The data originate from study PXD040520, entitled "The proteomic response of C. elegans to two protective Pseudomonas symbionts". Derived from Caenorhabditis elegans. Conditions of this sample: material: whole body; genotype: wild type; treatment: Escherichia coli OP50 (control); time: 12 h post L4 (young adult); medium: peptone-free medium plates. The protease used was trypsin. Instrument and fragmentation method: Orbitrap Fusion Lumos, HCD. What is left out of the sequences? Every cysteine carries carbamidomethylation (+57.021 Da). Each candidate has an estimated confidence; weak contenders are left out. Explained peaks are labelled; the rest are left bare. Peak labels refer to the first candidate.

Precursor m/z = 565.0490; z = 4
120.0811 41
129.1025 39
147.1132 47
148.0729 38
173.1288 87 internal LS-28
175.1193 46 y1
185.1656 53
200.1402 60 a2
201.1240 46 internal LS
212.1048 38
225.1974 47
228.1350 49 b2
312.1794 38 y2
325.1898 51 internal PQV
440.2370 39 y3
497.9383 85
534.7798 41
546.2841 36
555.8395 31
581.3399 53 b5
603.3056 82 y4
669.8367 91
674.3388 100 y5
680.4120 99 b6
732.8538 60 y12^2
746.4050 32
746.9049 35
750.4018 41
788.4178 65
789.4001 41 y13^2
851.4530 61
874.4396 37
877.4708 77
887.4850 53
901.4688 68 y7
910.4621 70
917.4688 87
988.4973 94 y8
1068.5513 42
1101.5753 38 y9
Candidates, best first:
- NIKPQVLSEM(ox)ISNLAYQHR: 99%
Modified residues: oxidation on M10; Molecular formula: C98H161N29O30S; Calculated monoisotopic mass: 2256.1685 Da; Intensity explained: 47%; Bond coverage: 12 of 18; Protein: Proteasome subunit beta type-3 (pbs-3, Q23237); Species: Caenorhabditis elegans; Precursor neutral mass: 2256.167 Da; Stretches of unproven order: N1-I2, K3-Q5, S8-M10, N13-L14